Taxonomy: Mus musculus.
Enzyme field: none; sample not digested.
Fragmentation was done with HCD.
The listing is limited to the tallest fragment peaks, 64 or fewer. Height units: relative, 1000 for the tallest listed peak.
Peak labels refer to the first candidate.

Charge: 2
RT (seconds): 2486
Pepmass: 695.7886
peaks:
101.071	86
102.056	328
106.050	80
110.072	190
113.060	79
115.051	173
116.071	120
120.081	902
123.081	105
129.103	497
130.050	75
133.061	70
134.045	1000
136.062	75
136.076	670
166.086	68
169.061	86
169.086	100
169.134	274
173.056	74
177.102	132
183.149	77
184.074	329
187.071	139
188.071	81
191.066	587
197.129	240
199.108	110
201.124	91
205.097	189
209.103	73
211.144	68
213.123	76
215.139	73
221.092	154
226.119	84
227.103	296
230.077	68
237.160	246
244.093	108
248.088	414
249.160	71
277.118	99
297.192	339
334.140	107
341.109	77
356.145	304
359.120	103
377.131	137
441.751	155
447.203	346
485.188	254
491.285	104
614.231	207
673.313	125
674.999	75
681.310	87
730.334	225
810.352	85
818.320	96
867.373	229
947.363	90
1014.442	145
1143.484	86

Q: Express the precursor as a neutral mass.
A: A neutral mass of 1389.563 Da follows from (m/z − 1.00728) × 2.

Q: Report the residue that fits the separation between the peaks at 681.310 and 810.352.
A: The gap amounts to 129.042; the matching residue is glutamate (E) at residue mass 129.043.

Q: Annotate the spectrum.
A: y1 +D at 134.045, y2 +G at 191.066, y3 +G at 248.088, y4 +E at 377.131, b2 +PV at 197.129, b6 at 681.310, b7 +E at 810.352, b8 +G at 867.373, b9 +F at 1014.442, b10 +E at 1143.484, y2-H2O at 173.056, y3-H2O at 230.077, y4-H2O at 359.120, a2 at 169.134, int(EGG) at 244.093, int(EGF) at 334.140, int(PEE) at 356.145, int(PEEE) at 485.188, int(PEEEE) at 614.231, immonium E at 102.056, immonium F at 120.081

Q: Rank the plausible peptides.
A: PVPEEEEGFEGGD (prob. 0.99)

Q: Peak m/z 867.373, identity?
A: The peak at m/z 867.373 belongs to b8, i.e. the first 8 residues (PVPEEEEG), charge 1+.